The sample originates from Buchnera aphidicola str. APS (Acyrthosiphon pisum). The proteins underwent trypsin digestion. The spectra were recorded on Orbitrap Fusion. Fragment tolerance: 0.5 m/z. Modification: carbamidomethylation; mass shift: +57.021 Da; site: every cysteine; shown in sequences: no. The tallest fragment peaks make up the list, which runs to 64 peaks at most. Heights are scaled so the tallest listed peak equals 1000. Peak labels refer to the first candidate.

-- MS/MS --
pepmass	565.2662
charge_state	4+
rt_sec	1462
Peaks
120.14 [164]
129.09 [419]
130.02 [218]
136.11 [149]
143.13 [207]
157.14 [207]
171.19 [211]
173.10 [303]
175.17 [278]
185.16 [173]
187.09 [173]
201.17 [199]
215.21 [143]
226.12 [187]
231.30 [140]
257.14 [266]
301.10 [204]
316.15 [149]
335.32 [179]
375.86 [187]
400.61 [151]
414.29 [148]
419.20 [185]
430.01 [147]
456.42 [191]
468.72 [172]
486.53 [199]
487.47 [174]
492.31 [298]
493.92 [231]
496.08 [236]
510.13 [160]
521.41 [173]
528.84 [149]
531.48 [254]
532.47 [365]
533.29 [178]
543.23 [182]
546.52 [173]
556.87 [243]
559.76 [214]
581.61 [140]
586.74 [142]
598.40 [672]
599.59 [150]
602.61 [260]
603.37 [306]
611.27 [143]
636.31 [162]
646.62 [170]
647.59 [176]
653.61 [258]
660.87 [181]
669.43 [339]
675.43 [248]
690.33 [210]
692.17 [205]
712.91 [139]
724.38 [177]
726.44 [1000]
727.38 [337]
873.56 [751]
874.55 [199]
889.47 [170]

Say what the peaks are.
immonium Y (136.11); y1-H2O (157.14); b2 (173.10); y1 (175.17); b3 (301.10); y3 (419.20); y8^2 (493.92); y4 (532.47); y5 (669.43); y6 (726.44); y6 M+1 (727.38); y7 (889.47)

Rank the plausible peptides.
DGQM[Oxidation]TINHTSGNPYGHIIMR
Assignment confidence: confident

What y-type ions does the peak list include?
y1, y3, y4, y5, y6, y7 and y8.

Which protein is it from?
Phospho-2-dehydro-3-deoxyheptonate aldolase, Trp-sensitive (aroH, P57224), residues 214 to 233.

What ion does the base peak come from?
The peak at m/z 726.44 is assigned to y6, which represents the last 6 residues (GHIIMR), charge 1+.

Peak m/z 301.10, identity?
The ion b3 gives the peak at m/z 301.10; it corresponds to the first 3 residues (DGQ), charge 1+.